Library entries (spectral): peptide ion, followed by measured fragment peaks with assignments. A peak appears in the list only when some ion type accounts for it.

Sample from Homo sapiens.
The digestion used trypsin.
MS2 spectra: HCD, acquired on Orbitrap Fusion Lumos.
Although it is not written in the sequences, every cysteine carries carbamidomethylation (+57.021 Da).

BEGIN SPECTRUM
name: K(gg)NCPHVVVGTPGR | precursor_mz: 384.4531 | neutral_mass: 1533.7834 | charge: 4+
ProductMz  Rel. Int.  Annotation
158.092  10  y1-NH3
165.100  47  y3 2+
175.118  32  y1
232.140  48  y2
312.168  15  y3-NH3
329.193  100  y3
376.170  45  b5 2+
425.703  31  b6 2+
469.257  16  y5-H2O
475.239  12  b7 2+
487.256  8  y5
500.787  10  y10-H2O 2+
568.324  19  y6-H2O
667.389  11  y7-H2O
751.330  16  b5
850.395  7  b6
END SPECTRUM
Confidence in the match: 0.99